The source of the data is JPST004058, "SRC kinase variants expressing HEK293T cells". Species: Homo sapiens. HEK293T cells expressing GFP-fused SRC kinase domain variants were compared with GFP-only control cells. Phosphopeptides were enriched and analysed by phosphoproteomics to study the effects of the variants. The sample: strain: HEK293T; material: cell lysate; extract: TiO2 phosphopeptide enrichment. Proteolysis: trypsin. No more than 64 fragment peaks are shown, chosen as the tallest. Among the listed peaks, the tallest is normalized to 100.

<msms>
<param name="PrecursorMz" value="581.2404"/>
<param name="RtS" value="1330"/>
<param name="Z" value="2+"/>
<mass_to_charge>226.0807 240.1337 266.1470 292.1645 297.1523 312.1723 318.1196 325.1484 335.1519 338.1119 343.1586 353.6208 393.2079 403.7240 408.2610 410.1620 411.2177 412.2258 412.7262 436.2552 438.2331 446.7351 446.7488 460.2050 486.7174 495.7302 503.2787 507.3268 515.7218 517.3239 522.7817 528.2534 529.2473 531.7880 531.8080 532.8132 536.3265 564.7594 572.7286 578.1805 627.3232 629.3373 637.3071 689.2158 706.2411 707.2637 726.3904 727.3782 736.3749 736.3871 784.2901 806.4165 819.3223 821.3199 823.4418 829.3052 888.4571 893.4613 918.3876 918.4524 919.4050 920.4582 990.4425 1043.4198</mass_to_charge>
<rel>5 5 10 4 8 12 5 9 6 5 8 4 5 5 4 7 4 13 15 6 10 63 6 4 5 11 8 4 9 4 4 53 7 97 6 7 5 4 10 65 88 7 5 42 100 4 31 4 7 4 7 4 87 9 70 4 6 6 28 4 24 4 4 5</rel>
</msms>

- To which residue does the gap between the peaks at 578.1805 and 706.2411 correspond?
  The distance between the peaks is 128.0606, which fits the residue mass of glutamine (Q), 128.0586.

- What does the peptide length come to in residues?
  8 residues in total.

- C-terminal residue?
  Arginine, i.e. R.

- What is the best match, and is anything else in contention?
    ENVLQY(+79.97)C(+57.02)R (confidence 99%)

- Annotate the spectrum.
  - 226.0807: b2-H2O
- 318.1196: y2-NH3
- 325.1484: b3-H2O
- 335.1519: y2
- 343.1586: b3
- 353.6208: y4++
- 410.1620: y5++
- 438.2331: b4-H2O
- 572.7286: precursor-NH3++
- 578.1805: y3
- 689.2158: y4-NH3
- 706.2411: y4
- 819.3223: y5
- 918.3876: y6

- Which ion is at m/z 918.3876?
  It is y6 at m/z 918.3876: the last 6 residues (VLQYCR), charge 1+.

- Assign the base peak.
  m/z 706.2411 is assigned as y4, that is, the last 4 residues (QYCR), charge 1+.

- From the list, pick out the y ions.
  y2, y3, y4, y5 and y6.

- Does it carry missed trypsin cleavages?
  Missed cleavages: none.